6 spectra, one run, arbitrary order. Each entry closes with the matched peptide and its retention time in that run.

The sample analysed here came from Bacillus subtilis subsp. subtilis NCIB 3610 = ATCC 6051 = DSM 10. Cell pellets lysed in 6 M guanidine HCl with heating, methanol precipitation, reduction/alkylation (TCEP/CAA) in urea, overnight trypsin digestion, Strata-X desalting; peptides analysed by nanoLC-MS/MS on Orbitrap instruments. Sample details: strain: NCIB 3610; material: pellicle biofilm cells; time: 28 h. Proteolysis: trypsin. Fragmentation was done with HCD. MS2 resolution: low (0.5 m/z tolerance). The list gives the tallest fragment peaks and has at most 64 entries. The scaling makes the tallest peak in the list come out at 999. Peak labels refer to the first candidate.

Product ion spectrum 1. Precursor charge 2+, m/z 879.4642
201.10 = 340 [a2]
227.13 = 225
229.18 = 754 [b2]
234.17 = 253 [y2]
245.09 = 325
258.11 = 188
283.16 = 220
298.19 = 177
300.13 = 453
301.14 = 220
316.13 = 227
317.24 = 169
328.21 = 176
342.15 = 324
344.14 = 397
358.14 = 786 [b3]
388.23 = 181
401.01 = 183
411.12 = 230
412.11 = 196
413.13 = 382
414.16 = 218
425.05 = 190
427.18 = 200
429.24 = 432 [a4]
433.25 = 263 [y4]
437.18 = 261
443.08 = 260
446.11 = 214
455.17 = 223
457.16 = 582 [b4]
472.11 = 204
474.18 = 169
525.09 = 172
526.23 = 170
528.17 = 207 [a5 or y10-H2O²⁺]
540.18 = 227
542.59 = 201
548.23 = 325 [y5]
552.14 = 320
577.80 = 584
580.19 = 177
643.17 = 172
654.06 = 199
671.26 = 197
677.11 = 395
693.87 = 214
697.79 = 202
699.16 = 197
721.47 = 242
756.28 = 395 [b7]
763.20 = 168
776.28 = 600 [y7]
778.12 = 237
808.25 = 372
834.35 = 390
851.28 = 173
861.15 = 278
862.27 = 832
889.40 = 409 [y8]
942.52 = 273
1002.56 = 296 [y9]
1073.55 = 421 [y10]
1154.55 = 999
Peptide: LDEVVEALIVEDQASK
ID confidence: 99%
Lower-ranked matches: nothing close
Recorded at 49.5 min

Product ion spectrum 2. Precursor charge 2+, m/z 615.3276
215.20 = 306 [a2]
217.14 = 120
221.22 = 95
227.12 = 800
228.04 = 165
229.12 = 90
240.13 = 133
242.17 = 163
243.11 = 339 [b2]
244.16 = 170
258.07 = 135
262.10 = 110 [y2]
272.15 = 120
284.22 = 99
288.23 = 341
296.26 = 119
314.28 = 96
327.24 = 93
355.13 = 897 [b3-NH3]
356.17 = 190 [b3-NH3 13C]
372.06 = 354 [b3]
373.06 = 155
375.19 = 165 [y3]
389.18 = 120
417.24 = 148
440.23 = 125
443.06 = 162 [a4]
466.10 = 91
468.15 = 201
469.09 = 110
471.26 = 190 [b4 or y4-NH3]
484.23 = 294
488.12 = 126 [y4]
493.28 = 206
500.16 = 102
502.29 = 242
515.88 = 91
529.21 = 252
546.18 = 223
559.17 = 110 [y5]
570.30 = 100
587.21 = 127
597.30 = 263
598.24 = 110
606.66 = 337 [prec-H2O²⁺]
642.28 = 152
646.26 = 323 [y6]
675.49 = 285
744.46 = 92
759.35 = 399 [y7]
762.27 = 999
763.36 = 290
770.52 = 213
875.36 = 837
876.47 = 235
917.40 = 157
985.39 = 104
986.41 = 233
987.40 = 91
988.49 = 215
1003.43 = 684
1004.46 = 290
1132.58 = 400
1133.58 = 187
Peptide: [Gln->pyro-Glu]-QMEVLSAIIDK
ID confidence: 95%
Lower-ranked matches: nothing close
Recorded at 64.2 min

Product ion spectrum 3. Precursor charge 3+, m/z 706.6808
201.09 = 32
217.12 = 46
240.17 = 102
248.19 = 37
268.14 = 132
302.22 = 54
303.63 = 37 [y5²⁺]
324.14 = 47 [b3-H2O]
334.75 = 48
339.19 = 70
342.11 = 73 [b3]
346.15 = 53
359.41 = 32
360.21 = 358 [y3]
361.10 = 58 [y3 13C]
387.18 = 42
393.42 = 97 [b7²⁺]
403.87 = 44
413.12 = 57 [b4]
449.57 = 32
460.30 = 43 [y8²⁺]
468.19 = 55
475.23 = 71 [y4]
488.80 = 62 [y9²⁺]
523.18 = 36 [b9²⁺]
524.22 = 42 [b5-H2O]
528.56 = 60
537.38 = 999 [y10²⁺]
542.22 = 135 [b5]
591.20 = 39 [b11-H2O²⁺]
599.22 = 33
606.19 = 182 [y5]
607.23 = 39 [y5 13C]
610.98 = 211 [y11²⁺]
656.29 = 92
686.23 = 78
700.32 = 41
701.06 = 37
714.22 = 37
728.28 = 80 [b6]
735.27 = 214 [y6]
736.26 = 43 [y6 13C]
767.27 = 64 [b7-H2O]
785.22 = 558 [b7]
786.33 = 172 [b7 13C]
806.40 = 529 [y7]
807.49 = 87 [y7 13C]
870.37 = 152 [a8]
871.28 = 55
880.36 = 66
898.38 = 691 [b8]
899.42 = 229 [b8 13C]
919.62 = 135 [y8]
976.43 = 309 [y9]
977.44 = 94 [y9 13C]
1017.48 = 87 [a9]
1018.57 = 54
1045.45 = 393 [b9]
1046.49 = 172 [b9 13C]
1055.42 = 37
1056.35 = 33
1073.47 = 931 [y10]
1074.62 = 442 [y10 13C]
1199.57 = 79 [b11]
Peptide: HGFAEWGLFPGIAEMDGKR
ID confidence: 99%
Lower-ranked matches: nothing close
Recorded at 52.1 min

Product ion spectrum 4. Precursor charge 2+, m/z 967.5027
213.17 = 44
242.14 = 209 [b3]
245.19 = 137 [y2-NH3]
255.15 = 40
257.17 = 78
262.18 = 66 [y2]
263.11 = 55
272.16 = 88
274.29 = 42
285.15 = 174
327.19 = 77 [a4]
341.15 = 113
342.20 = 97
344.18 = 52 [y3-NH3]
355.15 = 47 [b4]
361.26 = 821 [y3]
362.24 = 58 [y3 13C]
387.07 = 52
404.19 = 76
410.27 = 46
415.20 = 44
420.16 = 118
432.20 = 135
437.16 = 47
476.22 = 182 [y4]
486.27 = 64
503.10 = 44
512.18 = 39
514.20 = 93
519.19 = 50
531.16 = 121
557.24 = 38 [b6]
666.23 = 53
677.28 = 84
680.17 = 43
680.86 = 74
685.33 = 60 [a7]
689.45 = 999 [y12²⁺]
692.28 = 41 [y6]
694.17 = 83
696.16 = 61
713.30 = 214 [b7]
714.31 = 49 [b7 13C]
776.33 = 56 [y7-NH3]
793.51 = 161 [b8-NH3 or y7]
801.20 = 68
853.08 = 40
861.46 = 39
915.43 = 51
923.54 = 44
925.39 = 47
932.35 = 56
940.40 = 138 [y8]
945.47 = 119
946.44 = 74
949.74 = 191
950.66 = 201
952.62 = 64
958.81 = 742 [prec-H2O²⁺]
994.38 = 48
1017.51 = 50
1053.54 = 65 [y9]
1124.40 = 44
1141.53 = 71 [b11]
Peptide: AIGLSDRPALFTSEDVSR
ID confidence: 99%
Lower-ranked matches: nothing close
Recorded at 41.2 min

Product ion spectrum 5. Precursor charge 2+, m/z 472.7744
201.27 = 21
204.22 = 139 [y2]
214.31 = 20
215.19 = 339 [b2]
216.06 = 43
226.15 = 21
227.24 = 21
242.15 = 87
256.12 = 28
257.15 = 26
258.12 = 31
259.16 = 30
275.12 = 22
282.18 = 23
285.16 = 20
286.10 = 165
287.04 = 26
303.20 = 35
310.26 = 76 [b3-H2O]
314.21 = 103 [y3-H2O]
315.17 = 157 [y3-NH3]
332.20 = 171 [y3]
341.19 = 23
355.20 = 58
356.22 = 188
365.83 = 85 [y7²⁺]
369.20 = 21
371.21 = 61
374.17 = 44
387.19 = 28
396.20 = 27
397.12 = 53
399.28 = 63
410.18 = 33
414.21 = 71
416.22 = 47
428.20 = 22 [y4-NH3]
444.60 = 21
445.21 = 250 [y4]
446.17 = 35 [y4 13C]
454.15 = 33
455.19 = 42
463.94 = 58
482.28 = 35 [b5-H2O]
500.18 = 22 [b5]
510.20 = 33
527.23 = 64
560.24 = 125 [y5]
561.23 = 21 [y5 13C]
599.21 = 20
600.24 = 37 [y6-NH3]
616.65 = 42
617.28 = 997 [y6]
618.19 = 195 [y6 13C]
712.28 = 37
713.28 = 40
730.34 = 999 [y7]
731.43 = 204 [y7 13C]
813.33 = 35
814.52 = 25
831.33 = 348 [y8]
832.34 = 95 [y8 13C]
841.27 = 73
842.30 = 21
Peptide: LTIGDLQGK
ID confidence: 99%
Lower-ranked matches: nothing close
Recorded at 33.4 min

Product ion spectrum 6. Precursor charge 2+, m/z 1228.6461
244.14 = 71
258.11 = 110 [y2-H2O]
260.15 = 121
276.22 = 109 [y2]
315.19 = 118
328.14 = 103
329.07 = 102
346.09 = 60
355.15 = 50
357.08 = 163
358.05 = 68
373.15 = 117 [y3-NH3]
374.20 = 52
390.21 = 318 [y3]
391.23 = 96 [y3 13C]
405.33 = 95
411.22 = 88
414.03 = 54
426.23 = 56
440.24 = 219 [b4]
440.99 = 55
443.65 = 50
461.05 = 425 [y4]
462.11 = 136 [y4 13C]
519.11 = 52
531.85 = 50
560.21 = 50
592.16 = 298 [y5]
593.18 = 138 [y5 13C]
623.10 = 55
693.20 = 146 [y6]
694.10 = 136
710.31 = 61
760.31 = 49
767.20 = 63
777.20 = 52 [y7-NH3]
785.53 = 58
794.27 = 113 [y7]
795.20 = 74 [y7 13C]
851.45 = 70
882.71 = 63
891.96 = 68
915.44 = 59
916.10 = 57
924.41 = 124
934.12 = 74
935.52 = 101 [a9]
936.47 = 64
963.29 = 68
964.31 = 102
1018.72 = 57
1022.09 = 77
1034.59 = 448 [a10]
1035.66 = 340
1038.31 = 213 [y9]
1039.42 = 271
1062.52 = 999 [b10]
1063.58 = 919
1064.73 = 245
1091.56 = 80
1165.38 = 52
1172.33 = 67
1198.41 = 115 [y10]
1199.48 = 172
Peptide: IGIRPGQQIVPVC[Carbamidomethyl]PFTTMANEK
ID confidence: 99%
Lower-ranked matches: nothing close
Recorded at 48.3 min